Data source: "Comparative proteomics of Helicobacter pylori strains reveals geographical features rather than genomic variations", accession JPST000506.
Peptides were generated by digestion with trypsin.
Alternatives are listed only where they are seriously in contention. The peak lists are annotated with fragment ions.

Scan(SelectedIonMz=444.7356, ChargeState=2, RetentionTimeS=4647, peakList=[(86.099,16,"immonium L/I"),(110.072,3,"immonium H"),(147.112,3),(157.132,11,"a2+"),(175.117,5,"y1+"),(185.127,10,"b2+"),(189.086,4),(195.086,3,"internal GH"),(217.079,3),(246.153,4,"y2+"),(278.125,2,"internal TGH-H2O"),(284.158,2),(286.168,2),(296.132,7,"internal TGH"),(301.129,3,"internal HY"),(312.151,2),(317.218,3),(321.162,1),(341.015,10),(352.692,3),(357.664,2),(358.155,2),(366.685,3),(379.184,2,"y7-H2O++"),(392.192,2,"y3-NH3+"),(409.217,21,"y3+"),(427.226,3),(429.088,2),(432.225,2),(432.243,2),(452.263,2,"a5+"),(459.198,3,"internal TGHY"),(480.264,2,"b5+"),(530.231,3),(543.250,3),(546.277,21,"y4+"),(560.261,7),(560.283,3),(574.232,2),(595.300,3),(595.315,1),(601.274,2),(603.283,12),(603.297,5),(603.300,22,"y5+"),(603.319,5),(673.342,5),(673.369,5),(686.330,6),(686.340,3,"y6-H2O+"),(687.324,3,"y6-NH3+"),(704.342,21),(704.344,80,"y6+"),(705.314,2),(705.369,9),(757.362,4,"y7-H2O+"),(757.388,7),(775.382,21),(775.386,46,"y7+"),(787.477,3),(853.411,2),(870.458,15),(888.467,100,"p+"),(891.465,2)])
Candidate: IATGHYAR (prob. 99%)
PTMs: none; Molecular formula: C39H61N13O11; Monoisotopic mass: 887.4613 Da; Precursor mass error: -5.3 ppm; Share of listed intensity explained: 66%; Protein match: tRNA-specific 2-thiouridylase MnmA (mnmA, O25893); Residues: 113-120; Protein's organism: Helicobacter pylori